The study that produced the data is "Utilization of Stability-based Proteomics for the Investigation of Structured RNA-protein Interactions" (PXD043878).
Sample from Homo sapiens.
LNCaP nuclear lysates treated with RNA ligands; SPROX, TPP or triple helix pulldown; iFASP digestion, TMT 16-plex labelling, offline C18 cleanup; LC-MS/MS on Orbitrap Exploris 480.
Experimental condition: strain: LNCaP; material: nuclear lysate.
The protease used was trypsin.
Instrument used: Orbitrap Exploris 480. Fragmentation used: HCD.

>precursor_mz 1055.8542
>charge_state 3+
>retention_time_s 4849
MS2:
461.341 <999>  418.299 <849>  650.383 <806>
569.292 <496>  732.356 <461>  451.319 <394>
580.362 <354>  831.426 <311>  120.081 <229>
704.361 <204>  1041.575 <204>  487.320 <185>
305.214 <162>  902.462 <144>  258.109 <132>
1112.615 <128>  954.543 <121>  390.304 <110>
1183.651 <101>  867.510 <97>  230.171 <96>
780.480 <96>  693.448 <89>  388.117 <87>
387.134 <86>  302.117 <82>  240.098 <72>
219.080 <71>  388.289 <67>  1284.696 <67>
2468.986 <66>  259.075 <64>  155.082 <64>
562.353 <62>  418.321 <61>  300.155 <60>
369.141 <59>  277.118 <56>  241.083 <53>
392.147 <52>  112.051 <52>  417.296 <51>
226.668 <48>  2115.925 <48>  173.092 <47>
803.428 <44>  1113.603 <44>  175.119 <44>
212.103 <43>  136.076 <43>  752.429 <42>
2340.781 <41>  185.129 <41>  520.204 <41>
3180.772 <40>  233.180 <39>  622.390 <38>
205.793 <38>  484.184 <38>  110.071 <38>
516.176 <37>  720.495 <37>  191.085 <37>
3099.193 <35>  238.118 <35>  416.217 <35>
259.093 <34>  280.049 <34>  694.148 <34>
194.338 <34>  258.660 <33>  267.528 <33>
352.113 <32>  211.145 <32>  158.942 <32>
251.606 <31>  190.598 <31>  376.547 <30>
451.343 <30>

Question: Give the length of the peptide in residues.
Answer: 23 residues long.

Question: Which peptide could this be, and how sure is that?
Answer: [+304.2071]-LC[+47.9847]YVALDFEQEM[+15.9949]ATAASSSSLEK[+304.2071]
Est. probability: 90%

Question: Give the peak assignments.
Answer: {"y1+": 451.32, "y2+": 580.36, "y3+": 693.45, "y4+": 780.48, "y5+": 867.51, "y6+": 954.54, "y7+": 1041.58, "y8+": 1112.62, "y9+": 1183.65, "y10+": 1284.70, "b1+": 418.30, "b2+": 569.29, "b3+": 732.36, "b4+": 831.43, "b5+": 902.46, "y2-H2O+": 562.35, "a1+": 390.30, "a3+": 704.36, "a4+": 803.43, "AT-H2O internal": 155.08, "AT internal": 173.09, "AL internal": 185.13, "M[+15.9949]A-CO internal": 191.09, "M[+15.9949]A internal": 219.08, "EQ-H2O internal": 240.10, "EQ internal": 258.11, "FE internal": 277.12, "ALD internal": 300.16, "DFE internal": 392.15, "DFEQ internal": 520.20, "immonium F": 120.08, "immonium Y": 136.08, "cleaved tag": 305.21}